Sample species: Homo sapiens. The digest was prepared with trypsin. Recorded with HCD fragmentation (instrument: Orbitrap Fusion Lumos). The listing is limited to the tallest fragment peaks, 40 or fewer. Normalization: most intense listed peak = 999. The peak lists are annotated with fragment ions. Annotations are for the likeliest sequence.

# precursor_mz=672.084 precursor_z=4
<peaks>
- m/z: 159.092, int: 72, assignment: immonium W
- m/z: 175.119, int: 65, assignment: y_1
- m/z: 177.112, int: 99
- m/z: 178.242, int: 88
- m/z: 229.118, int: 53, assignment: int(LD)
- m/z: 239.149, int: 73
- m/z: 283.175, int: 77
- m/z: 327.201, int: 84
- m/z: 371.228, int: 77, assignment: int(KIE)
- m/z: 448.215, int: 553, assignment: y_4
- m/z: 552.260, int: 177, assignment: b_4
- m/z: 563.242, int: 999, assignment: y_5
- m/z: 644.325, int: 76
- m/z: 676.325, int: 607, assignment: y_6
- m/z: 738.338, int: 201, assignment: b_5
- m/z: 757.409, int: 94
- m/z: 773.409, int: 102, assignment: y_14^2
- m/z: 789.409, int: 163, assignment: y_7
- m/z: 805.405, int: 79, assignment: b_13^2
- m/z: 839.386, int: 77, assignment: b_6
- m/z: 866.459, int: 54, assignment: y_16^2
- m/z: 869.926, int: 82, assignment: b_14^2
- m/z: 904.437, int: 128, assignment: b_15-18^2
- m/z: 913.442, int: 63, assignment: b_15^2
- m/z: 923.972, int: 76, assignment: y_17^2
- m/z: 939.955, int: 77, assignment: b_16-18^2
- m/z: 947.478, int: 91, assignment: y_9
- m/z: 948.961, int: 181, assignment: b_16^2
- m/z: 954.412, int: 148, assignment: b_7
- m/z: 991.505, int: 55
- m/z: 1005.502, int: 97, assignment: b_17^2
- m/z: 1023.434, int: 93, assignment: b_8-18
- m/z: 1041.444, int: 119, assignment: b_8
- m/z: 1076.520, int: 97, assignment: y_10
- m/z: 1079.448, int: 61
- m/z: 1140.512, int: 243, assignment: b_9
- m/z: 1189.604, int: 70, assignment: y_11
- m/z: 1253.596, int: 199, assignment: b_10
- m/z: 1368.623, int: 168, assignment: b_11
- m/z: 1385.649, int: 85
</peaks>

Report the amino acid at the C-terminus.
Arginine [R].

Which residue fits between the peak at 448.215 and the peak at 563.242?
Delta = 115.027; match: aspartate (D) (residue mass 115.027).

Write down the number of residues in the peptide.
Length: 23 residues.

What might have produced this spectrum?
1) RTMYWTDSVLDKIESALLDGSER (firm)

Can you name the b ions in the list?
b4, b5, b6, b7, b8, b9, b10, b11, b13, b14, b15, b16 and b17.

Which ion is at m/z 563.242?
Ion: y_5. m/z: 563.242. Corresponds to the last 5 residues (DGSER), charge 1+.